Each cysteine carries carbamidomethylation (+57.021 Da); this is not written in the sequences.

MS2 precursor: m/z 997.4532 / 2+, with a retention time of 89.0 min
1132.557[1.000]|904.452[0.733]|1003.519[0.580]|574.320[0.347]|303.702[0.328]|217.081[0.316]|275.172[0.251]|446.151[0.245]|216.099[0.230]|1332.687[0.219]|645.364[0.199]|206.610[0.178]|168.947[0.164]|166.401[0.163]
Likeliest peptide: SENTDDTVEVMQAALDGAK [very likely, 90%]
Formula: C80H132N22O35S | Error: -1.4 ppm | Share of listed intensity explained: 83% | Backbone bonds with an ion: 8 of 18 | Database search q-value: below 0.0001 | Source protein: DAK2 domain-containing protein (IGS65_006665, A0AAX1K0X4) | Position in protein: 146-164 | Organism: Streptococcus mutans
Fragment annotation:
- internal NT, 216.099
- b2, 217.081
- y3, 275.172
- internal NTDD, 446.151
- y6, 574.320
- y7, 645.364
- y9, 904.452
- y10, 1003.519
- y11, 1132.557
- y13, 1332.687

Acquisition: The sample was sourced from Streptococcus mutans serotype C. Sample conditions: material: cytoplasmic membrane; medium: Terleckyj defined medium; genotype: sfp deletion. Enzyme: trypsin. The peptides were measured on Q Exactive HF.